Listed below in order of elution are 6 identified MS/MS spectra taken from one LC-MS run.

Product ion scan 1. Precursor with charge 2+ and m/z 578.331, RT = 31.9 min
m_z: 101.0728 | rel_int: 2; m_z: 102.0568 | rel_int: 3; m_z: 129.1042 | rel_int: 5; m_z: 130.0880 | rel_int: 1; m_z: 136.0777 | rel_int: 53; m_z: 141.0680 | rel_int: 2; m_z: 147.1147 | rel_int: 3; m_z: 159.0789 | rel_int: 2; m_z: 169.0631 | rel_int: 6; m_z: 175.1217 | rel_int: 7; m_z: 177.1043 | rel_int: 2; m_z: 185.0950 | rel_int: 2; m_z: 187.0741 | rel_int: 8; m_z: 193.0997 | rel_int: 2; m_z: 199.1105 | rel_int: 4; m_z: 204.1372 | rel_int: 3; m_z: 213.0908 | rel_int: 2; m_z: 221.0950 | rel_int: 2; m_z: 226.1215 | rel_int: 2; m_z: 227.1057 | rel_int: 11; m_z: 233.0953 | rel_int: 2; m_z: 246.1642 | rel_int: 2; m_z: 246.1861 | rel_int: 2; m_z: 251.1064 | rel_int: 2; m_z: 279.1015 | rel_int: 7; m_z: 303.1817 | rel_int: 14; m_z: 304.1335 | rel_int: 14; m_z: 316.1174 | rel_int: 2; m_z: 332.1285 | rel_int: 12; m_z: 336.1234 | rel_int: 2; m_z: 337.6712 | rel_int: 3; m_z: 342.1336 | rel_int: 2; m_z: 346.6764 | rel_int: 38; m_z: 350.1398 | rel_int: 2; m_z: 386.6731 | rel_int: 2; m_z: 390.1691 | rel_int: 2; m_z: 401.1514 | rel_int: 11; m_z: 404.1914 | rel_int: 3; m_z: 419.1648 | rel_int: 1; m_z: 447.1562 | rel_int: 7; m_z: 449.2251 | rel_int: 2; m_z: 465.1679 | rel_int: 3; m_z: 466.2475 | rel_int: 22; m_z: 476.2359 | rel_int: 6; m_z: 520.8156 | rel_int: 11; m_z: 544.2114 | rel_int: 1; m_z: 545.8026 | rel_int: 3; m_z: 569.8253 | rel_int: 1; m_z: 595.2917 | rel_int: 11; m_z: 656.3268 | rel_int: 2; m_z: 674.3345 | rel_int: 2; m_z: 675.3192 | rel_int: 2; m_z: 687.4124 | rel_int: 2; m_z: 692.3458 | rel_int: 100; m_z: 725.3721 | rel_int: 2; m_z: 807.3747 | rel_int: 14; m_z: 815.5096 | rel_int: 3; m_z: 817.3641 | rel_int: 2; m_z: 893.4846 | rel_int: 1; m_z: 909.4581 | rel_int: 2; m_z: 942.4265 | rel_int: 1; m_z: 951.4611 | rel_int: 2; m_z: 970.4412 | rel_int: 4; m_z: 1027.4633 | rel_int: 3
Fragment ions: 147.1147 y1 +K, 204.1372 y2 +G, 687.4124 y6, 815.5096 y7 +K, 520.8156 y9++ +PQ, 213.0908 b2 +DP, 129.1042 y1-H2O, 130.0880 y1-NH3, 185.0950 a2, 101.0728 Q immonium, 102.0568 E immonium
Leading candidate: DPQKLEQLGK
P(correct): 90%
Share of listed intensity explained: 8%; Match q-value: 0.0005; Species: Brochothrix thermosphacta

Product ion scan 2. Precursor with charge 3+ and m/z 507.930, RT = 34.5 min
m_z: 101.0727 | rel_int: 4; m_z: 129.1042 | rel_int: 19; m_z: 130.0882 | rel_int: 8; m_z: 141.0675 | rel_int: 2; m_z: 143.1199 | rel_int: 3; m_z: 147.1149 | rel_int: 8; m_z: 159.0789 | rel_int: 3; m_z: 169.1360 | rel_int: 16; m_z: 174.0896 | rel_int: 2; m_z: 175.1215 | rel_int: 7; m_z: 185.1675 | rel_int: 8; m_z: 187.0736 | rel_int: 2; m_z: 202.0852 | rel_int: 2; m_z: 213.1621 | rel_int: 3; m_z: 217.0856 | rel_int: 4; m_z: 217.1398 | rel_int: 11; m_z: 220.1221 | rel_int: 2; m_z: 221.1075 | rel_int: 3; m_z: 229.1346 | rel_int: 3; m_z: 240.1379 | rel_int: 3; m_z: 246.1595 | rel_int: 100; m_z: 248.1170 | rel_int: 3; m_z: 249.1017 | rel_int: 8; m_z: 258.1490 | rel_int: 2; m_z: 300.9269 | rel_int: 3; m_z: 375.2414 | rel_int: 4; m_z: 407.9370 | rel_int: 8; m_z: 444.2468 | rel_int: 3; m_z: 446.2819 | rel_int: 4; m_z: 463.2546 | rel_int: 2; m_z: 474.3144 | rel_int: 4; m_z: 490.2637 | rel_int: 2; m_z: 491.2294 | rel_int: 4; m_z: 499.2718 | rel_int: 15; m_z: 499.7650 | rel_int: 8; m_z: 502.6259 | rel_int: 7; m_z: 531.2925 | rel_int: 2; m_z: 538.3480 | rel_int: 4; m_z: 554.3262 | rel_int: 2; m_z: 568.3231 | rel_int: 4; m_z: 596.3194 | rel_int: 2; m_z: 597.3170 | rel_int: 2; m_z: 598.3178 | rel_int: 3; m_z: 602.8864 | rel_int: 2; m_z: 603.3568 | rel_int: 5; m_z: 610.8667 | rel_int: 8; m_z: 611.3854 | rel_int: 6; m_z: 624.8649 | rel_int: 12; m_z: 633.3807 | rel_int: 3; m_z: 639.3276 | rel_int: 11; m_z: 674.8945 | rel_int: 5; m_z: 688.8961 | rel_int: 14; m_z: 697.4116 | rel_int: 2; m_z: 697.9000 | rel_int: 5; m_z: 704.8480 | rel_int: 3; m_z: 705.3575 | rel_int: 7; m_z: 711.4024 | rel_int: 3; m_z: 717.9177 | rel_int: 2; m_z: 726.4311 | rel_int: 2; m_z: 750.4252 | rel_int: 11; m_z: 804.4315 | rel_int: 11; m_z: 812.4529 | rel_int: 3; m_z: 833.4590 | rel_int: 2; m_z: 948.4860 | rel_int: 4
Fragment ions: 175.1215 y1 +R, 375.2414 y3 +VT, 490.2637 y4 +D, 705.3575 y6 +NT, 833.4590 y7 +K, 948.4860 y8 +D, 531.2925 y9++ +I, 639.3276 y11++ +SE, 704.8480 y12++ +M, 217.1398 a2
Leading candidate: LMSEIDKNTDVTR
P(correct): 90%
Share of listed intensity explained: 12%; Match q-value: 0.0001; Species: Brochothrix thermosphacta

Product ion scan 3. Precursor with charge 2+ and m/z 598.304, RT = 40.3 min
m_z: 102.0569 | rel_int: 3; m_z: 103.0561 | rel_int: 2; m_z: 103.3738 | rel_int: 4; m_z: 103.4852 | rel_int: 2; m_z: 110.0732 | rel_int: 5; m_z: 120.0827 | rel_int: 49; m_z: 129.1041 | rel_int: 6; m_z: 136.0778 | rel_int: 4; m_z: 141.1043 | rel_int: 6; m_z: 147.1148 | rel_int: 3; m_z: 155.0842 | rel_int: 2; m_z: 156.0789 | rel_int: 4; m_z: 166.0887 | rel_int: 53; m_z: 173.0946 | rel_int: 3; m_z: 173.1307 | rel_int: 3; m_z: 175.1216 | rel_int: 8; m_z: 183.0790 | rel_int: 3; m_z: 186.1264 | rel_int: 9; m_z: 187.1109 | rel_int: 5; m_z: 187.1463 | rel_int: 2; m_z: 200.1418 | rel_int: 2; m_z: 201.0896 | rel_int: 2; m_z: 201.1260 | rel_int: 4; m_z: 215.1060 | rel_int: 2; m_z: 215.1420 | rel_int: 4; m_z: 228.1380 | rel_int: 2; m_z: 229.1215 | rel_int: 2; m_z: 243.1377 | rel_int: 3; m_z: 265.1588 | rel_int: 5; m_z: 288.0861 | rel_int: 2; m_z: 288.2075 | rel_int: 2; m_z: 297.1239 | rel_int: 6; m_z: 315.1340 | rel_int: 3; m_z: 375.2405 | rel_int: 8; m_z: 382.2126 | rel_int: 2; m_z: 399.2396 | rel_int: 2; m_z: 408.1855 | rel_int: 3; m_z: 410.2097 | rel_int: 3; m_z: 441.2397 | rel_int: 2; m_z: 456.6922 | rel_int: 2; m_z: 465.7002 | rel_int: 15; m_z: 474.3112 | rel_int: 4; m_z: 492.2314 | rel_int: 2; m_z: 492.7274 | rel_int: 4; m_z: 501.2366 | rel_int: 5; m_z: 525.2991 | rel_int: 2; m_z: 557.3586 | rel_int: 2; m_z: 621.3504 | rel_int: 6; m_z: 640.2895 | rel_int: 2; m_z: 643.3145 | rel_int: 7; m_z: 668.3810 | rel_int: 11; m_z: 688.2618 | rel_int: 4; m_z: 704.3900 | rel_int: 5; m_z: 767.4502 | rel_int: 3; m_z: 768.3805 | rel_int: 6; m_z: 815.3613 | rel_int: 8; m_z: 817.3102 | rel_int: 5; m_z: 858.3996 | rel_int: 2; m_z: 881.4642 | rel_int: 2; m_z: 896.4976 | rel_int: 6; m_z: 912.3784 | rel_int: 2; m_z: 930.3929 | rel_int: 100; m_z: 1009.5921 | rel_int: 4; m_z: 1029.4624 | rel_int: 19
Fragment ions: 175.1216 y1 +R, 288.2075 y2 +L, 375.2405 y3 +S, 474.3112 y4 +V, 621.3504 y5 +M[Oxidation], 768.3805 y6 +M[Oxidation], 881.4642 y7 +L, 441.2397 y7++, 201.0896 b2 +EA, 315.1340 b3 +N, 704.3900 y6-CH4SO, 183.0790 b2-H2O, 297.1239 b3-H2O, 410.2097 b4-H2O, 102.0569 a1, 173.0946 a2
Leading candidate: EANLM[Oxidation]M[Oxidation]VSLR
P(correct): 90%
Share of listed intensity explained: 14%; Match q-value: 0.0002

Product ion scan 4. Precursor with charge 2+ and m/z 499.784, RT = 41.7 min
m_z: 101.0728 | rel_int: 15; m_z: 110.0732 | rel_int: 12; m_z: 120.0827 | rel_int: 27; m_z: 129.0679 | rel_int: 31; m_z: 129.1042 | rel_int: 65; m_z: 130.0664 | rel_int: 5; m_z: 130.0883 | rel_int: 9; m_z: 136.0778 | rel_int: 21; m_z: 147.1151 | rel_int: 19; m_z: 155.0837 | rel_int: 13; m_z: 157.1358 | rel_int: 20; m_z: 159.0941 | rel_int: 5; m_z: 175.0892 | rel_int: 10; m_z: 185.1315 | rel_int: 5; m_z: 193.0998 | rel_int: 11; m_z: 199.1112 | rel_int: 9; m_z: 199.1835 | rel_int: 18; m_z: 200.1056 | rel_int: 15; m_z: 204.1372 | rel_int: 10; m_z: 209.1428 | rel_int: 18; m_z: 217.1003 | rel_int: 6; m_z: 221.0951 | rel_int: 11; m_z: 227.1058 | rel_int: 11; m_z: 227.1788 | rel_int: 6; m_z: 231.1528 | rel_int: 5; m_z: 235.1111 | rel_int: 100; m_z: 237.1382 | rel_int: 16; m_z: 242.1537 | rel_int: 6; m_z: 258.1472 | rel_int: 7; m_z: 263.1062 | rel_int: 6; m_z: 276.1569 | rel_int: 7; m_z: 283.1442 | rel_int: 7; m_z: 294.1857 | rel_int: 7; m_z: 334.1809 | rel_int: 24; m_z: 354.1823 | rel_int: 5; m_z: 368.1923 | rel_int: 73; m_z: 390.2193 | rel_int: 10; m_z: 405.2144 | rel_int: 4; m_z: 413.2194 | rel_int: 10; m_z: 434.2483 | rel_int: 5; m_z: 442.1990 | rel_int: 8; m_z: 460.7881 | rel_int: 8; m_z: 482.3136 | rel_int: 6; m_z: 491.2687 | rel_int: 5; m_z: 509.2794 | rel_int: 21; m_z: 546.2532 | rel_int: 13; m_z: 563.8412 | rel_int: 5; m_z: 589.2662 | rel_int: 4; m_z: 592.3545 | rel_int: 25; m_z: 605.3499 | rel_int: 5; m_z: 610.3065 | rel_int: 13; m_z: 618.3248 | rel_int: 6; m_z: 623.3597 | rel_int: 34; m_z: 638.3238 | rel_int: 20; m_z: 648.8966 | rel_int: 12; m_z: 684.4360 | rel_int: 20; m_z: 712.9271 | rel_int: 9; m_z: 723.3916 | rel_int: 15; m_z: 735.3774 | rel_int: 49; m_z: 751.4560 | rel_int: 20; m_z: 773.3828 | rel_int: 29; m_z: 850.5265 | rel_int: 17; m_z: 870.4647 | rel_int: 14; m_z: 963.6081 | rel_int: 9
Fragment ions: 147.1151 y1 +K, 204.1372 y2 +G, 390.2193 y3 +W, 610.3065 y5 +GY, 723.3916 y6 +I, 870.4647 y7 +F, 129.1042 y1-H2O, 130.0883 y1-NH3, 491.2687 precursor-NH3++, 120.0827 F immonium, 136.0778 Y immonium, 159.0941 W immonium
Leading candidate: KFIGYWGK
P(correct): 90%
Share of listed intensity explained: 21%; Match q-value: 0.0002
Likely co-fragmented peptide: AGAIGYLVKPLHEK (3+), giving 129.0679 b2, 200.1056 b3, 276.1569 y2, 413.2194 y3, 623.3597 y5, 751.4560 y6, 850.5265 y7, 963.6081 y8

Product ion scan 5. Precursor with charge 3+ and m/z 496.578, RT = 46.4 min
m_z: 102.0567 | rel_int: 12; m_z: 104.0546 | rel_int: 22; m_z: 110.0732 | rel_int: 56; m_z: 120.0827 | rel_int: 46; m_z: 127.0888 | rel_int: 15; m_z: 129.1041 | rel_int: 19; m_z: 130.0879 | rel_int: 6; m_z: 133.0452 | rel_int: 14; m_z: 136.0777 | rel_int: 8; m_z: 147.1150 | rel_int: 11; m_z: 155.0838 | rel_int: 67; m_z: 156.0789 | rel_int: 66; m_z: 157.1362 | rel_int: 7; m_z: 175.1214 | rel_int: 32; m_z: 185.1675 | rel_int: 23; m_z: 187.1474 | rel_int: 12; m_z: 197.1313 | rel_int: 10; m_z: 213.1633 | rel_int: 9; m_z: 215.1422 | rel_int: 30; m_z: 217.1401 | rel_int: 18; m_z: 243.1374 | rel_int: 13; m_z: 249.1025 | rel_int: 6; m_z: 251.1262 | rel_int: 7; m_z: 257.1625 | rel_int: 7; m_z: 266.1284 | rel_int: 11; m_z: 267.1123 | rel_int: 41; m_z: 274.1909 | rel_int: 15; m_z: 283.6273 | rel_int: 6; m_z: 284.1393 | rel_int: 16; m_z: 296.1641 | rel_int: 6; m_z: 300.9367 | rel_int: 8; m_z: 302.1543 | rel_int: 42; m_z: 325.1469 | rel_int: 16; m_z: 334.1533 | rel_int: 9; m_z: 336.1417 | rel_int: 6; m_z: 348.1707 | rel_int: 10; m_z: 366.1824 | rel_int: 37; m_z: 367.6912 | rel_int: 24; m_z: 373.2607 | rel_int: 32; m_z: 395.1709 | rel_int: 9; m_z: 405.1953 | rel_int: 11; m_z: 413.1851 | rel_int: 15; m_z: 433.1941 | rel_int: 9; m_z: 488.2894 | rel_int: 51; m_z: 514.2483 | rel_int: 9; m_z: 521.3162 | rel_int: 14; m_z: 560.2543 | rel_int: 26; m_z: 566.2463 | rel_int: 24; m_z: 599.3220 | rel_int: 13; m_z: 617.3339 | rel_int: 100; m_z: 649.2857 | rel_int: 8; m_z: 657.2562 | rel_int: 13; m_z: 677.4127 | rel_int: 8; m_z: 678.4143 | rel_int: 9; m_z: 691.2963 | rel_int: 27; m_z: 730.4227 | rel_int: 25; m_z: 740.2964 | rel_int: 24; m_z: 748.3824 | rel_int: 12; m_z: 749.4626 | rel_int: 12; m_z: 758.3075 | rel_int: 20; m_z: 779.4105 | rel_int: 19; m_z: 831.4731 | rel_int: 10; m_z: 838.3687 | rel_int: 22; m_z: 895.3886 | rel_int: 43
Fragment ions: 175.1214 y1 +R, 274.1909 y2 +V, 373.2607 y3 +V, 488.2894 y4 +D, 617.3339 y5 +E, 730.4227 y6 +L, 831.4731 y7 +T, 267.1123 b2 +HE, 366.1824 b3 +V, 657.2562 b5 +MC[Carbamidomethyl], 758.3075 b6 +T, 257.1625 y2-NH3, 599.3220 y5-H2O, 249.1025 b2-H2O, 348.1707 b3-H2O, 740.2964 b6-H2O, 102.0567 E immonium, 104.0546 M immonium, 110.0732 H immonium, 133.0452 C(cam) immonium
Leading candidate: HEVMC[Carbamidomethyl]TLEDVVR
P(correct): 99%
Share of listed intensity explained: 41%; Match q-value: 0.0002

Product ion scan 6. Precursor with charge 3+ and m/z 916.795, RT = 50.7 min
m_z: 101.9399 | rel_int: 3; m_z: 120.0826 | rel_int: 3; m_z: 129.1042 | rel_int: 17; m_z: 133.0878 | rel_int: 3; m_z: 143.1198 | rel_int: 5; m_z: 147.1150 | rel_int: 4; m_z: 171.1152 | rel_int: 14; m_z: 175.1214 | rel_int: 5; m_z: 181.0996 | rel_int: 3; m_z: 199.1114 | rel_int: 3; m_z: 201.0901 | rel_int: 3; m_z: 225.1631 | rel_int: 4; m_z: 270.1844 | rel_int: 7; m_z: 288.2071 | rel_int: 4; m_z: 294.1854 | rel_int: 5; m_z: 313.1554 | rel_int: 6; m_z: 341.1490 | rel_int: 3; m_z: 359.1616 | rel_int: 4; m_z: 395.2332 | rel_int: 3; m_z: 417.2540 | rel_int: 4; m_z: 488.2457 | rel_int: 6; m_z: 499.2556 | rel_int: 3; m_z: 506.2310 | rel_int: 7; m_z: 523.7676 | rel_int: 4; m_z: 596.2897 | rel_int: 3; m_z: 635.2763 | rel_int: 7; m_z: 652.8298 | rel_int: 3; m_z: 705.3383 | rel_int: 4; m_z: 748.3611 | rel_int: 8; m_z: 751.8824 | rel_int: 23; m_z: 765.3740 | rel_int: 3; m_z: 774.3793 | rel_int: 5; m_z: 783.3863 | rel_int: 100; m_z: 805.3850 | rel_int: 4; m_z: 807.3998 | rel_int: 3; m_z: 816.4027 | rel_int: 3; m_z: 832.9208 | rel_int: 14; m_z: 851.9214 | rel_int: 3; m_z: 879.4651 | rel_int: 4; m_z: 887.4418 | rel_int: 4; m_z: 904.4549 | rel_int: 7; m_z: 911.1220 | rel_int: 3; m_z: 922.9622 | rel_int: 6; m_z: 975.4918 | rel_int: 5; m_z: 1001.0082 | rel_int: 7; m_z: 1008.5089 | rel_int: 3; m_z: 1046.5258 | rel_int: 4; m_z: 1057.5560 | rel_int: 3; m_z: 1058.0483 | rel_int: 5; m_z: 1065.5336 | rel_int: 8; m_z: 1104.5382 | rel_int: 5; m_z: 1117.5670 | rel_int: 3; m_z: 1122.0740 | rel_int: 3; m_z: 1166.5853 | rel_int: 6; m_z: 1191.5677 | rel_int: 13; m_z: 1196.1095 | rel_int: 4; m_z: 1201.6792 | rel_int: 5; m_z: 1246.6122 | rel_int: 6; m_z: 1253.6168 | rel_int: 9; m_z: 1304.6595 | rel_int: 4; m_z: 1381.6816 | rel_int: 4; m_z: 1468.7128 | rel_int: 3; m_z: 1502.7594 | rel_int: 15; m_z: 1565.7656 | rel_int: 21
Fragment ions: 147.1150 y1 +K, 294.1854 y2 +F, 395.2332 y3 +T, 1104.5382 y9, 1191.5677 y10 +S, 596.2897 y10++, 1304.6595 y11 +I, 652.8298 y11++, 1502.7594 y13 +PT, 751.8824 y13++, 816.4027 y14++ +E, 851.9214 y15++ +A, 887.4418 y16++ +A, 922.9622 y17++ +A, 1001.0082 y19++ +GV, 1057.5560 y20++ +L, 1122.0740 y21++ +E, 359.1616 b3 +DDK, 506.2310 b4 +F, 635.2763 b5 +E, 748.3611 b6 +L, 805.3850 b7 +G, 904.4549 b8 +V, 975.4918 b9 +A, 488.2457 b9++, 1046.5258 b10 +A, 523.7676 b10++, 1117.5670 b11 +A, 1246.6122 b12 +E, 129.1042 y1-H2O, 807.3998 y14-H2O++, 341.1490 b3-H2O, 911.1220 precursor-NH3+++, 270.1844 LGV internal, 120.0826 F immonium, 1058.0483 y20++ 13C
Leading candidate: DDKFELGVAAAEPTISSDDKTYTFK
P(correct): 98%
Share of listed intensity explained: 46%; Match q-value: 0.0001; Species: Brochothrix thermosphacta

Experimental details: Conditions of this sample: material: bacterial cells; medium: meat simulation medium; time: exponential growth phase. The peptides come from proteins digested with trypsin. Note that the data were acquired on Q Exactive HF-X with HCD fragmentation.